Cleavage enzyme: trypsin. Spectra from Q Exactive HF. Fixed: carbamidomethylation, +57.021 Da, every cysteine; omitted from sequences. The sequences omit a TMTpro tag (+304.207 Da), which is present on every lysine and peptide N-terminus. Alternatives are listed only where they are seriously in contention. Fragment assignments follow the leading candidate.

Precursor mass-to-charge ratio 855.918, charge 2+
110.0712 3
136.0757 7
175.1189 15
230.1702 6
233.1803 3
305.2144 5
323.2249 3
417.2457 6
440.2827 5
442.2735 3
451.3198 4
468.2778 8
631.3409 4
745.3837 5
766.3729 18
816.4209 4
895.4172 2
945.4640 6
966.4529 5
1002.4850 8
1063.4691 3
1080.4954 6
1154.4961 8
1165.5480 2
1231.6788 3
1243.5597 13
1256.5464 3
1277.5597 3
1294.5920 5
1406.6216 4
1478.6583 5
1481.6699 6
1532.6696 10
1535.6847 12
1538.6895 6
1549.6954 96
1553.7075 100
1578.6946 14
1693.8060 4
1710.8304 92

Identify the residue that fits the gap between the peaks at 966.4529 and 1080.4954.
Here the gap is 114.0425, a match for asparagine (N) with its residue mass of 114.0429.

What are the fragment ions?
  175.1189 y1
  417.2457 y3
  766.3729 y6
  895.4172 y7
  966.4529 y8
  1080.4954 y9
  1243.5597 y10
  468.2778 b1
  631.3409 b2
  745.3837 b3
  816.4209 b4
  945.4640 b5
  1002.4850 b6
  1165.5480 b7
  1294.5920 b8
  1063.4691 y9-17
  1277.5597 b8-17
  440.2827 a1
  1710.8304 p
  136.0757 Imm-Y
  305.2144 cleaved tag

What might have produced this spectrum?
YYNAEGYELER (99%)

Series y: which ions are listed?
y1, y3, y6, y7, y8, y9 and y10.

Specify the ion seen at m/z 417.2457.
What appears at m/z 417.2457 is y3, namely the last 3 residues (LER), charge 1+.

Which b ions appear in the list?
b1, b2, b3, b4, b5, b6, b7 and b8.